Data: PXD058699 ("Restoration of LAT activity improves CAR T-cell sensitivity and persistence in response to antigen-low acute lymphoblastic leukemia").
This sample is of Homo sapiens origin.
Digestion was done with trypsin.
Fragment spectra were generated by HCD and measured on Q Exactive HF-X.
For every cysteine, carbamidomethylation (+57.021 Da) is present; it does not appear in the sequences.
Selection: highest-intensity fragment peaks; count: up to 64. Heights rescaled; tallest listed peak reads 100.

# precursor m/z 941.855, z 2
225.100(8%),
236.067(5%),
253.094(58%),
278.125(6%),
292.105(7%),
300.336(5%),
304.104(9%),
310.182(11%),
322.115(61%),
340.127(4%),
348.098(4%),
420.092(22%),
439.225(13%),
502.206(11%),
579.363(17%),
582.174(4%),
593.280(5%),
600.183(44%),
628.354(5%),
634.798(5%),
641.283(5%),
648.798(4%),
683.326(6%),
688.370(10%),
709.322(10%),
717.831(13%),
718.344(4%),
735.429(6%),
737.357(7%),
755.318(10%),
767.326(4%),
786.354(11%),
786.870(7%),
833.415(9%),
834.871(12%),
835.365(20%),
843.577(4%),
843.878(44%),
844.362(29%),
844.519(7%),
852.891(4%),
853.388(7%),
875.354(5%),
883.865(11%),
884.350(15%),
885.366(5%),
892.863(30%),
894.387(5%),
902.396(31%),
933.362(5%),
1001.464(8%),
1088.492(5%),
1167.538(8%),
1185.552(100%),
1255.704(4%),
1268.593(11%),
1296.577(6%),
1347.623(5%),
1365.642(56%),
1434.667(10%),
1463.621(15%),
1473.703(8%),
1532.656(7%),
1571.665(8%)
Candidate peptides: {"DHS(ph)PT(ph)PSVFNSDEER(+6)": "99%"}
Modified residues: phosphorylation on S3, phosphorylation on T5 and a heavy SILAC label on R15
Formula: C65[13C]6H107N21O35P2
Share of listed intensity explained: 62%
Source protein: Pre-mRNA 3'-end-processing factor FIP1 (FIP1L1, Q6UN15)
Species: Homo sapiens
Measured neutral mass: 1881.695 Da
Order not shown by the fragments: P4-T5, S11-D12, E14-R15
Assignments:
a2 225.10
b2 253.09
y2 310.18
b3-H3PO4 322.12
b3 420.09
y3 439.23
y10²⁺ 593.28
b5-H3PO4 600.18
y11-H3PO4²⁺ 634.80
y5 641.28
y12-H3PO4²⁺ 683.33
y6 755.32
y14-H3PO4²⁺ 835.37
y14²⁺ 884.35
y7-NH3 885.37
prec-H3PO4²⁺ 892.86
y7 902.40
y8 1001.46
y9 1088.49
y10-H2O 1167.54
y10 1185.55
y11-H3PO4 1268.59
y12-H3PO4 1365.64
y12 1463.62
y13-H3PO4 1532.66